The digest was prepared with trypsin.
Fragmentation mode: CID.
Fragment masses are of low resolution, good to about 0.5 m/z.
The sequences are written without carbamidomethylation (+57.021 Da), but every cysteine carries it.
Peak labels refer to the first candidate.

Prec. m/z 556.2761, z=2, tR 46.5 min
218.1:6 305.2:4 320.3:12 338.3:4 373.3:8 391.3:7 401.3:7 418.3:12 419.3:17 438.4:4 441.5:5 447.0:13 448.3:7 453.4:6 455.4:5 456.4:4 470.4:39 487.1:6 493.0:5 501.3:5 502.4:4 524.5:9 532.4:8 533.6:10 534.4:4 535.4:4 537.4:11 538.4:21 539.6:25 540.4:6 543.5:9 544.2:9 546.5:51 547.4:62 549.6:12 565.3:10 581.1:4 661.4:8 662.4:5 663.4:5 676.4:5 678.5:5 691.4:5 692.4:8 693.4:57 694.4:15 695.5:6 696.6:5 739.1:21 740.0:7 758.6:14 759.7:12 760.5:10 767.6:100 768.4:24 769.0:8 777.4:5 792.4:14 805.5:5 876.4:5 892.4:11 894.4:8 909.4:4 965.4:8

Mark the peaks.
218.1	y2
320.3	b3
391.3	a4
418.3	y4
419.3	b4
470.4	y8²⁺
547.4	p-H2O²⁺
565.3	y5
693.4	y6
694.4	b6
695.5	b6 iso1
777.4	b7-H2O
792.4	y7
876.4	b8-H2O
894.4	b8
965.4	b9

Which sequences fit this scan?
GDFVQM(+15.99)TVAK
Assignment confidence: 0.99
Not ruled out: none close